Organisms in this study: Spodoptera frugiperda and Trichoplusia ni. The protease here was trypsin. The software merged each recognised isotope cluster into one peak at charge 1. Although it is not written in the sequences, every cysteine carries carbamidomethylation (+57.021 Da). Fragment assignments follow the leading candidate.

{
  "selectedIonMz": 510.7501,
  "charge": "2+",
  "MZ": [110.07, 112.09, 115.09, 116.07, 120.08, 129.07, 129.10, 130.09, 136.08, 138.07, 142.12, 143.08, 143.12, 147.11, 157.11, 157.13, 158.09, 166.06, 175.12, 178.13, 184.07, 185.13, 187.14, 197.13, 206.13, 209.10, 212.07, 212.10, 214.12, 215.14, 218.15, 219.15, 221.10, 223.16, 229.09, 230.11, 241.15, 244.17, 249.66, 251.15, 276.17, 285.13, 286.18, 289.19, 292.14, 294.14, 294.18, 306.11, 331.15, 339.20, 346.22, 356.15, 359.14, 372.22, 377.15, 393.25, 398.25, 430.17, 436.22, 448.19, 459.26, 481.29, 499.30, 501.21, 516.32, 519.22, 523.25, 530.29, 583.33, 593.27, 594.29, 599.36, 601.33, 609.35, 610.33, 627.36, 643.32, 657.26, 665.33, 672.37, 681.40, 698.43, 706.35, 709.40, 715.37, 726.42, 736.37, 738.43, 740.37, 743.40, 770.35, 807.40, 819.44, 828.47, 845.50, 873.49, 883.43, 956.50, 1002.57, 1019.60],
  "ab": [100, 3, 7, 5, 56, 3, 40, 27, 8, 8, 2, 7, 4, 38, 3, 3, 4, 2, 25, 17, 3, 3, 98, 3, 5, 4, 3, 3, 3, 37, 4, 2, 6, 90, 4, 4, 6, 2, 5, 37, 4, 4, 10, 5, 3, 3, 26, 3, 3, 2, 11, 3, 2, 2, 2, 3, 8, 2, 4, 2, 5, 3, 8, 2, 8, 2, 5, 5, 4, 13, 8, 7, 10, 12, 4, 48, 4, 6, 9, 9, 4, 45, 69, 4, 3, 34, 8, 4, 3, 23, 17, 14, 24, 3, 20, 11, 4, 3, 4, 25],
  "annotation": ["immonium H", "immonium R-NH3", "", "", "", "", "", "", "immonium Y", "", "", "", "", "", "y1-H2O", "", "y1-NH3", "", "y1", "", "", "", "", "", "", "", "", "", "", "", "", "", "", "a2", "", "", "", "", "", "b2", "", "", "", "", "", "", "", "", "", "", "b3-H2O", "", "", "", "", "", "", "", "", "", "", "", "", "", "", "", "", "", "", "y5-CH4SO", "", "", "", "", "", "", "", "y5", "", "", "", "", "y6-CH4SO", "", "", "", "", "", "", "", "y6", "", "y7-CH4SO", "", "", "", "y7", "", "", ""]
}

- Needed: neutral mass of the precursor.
  Taking the proton mass 1.00728 off the m/z and then multiplying by 2 gives 1019.486 Da.

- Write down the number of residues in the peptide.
  Residues: 8.

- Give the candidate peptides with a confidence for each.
  1. HIIGYM[+15.9949]DR - probable, 95%

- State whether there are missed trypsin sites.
  No.